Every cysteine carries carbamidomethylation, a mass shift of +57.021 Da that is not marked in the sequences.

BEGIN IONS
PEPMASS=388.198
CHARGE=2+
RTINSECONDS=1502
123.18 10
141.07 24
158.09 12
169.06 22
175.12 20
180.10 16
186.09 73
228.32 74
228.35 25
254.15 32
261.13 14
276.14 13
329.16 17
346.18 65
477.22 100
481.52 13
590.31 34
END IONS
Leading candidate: ANIMGNR
Match confidence: almost certain, 98%
PTMs: none; Chemical formula: C30H54N12O10S; Theoretical neutral mass: 774.3807 Da; Cleavages seen: 4 of 6; Taxon: Kingella kingae; Order not shown by the fragments: A1-N2, G5-N6
Ion assignments:
158.09,a2
169.06,b2-17
175.12,y1
186.09,b2
329.16,y3-17
346.18,y3
477.22,y4
590.31,y5

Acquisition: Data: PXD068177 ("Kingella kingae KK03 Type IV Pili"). The sample derives from Kingella kingae PYKK081. Experimental condition: strain: KK03; genotype: wild type; material: purified type IV pili; medium: chocolate agar. The protease used was trypsin. The mass spectrometer was Orbitrap Exploris 480.